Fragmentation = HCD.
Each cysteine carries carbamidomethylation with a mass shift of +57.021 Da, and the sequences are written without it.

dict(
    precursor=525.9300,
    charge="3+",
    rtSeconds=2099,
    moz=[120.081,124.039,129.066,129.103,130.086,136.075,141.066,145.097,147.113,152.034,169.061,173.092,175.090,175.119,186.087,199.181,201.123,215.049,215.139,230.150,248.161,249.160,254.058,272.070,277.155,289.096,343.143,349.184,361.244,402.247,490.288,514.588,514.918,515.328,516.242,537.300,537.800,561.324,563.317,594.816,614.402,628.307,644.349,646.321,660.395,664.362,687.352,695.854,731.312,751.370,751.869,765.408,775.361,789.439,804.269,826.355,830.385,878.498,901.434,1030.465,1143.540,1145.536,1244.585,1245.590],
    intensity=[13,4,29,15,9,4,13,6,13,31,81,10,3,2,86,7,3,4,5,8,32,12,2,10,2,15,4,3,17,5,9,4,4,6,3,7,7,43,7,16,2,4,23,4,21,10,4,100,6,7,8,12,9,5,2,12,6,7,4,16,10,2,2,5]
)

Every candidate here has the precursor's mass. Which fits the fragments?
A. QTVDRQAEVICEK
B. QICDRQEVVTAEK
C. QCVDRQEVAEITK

Choice C (QCVDRQEVAEITK). How many b and y ions does each candidate match? 1 for A, 1 for B and 11 for C.

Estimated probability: 0.99
Explained peaks:
mz,ion
147.113,y1
248.161,y2
361.244,y3
490.288,y4
561.324,y5
660.395,y6
789.439,y7
537.300,y9 2+
594.816,y10 2+
644.349,y11 2+
289.096,b2
129.103,y1-H2O
130.086,y1-NH3
230.150,y2-H2O
272.070,b2-NH3
537.800,y9 2+ M+1